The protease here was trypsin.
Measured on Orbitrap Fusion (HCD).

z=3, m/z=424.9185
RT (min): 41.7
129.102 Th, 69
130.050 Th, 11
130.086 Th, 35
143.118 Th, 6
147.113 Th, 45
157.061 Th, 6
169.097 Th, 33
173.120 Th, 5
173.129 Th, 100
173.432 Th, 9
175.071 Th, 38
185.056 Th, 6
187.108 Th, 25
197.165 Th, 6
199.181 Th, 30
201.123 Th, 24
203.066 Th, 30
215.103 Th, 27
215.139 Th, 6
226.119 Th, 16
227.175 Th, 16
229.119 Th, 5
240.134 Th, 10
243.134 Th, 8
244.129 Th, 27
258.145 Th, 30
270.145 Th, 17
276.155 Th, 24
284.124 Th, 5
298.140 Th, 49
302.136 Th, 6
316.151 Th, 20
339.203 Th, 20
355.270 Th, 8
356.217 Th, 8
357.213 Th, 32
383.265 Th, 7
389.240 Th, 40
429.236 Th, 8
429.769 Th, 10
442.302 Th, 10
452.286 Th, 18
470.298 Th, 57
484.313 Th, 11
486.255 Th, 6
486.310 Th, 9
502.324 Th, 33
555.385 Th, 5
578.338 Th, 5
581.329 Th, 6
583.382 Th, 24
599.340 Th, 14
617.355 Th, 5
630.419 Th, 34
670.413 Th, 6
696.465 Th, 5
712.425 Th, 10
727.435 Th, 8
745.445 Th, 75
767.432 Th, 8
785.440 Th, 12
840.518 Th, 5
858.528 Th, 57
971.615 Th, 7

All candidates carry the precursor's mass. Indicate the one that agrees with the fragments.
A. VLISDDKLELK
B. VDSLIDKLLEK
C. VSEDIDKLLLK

Candidate B: VDSLIDKLLEK.

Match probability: 99%
Interpreted peaks: 147.113 = y1 | 276.155 = y2 | 389.240 = y3 | 502.324 = y4 | 630.419 = y5 | 745.445 = y6 | 858.528 = y7 | 429.769 = y7^2 | 971.615 = y8 | 486.310 = y8^2 | 215.103 = b2 | 302.136 = b3 | 129.102 = y1-18 | 130.086 = y1-17 | 258.145 = y2-18 | 484.313 = y4-18 | 727.435 = y6-18 | 840.518 = y7-18 | 578.338 = y10-18^2 | 284.124 = b3-18 | 187.108 = a2 | 298.140 = DSL-18 internal | 316.151 = DSL internal | 355.270 = KLL internal | 356.217 = LLE internal | 357.213 = IDK internal | 429.236 = DSLI internal | 470.298 = LIDK internal